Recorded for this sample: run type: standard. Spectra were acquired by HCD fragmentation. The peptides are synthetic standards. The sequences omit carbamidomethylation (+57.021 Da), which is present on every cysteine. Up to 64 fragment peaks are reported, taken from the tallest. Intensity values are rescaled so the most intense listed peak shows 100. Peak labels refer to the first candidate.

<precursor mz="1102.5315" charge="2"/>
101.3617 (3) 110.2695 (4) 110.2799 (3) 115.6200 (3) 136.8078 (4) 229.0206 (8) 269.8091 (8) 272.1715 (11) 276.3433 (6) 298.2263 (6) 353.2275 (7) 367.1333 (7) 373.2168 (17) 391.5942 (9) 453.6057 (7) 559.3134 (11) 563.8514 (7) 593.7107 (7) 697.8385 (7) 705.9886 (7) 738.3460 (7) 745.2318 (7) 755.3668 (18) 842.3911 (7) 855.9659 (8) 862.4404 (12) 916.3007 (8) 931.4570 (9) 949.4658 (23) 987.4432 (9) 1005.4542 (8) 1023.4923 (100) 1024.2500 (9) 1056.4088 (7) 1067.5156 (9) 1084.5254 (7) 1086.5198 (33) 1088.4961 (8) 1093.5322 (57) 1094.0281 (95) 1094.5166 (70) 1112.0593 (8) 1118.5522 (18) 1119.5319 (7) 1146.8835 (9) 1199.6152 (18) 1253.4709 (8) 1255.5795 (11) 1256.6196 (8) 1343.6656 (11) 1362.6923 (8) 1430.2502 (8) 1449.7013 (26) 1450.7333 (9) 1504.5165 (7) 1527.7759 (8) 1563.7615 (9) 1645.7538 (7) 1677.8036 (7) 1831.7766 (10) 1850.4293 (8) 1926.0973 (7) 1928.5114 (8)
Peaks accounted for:
272.1715: y_2 +PR
373.2168: y_3 +T
559.3134: y_5 +SV
862.4404: y_8 +SSE
949.4658: y_9 +S
1086.5198: y_10 +H
1199.6152: y_11 +I
1449.7013: y_13 +SY
931.4570: y_17^2
1023.4923: y_19^2 +PS
755.3668: b_8
842.3911: b_9 +S
1005.4542: b_10 +Y
1118.5522: b_11 +I
1645.7538: b_16
738.3460: b_8-17
987.4432: b_10-18
1093.5322: prec-18^2
1094.0281: prec-17^2
Plausible peptides:
1. ASPSGQNISYIHSSSESVTPR, probability 99%
Molecular formula: C92H146N28O35 | Theoretical neutral mass: 2203.0505 Da | Mass error: -0.9 ppm | Measured neutral mass: 2203.048 Da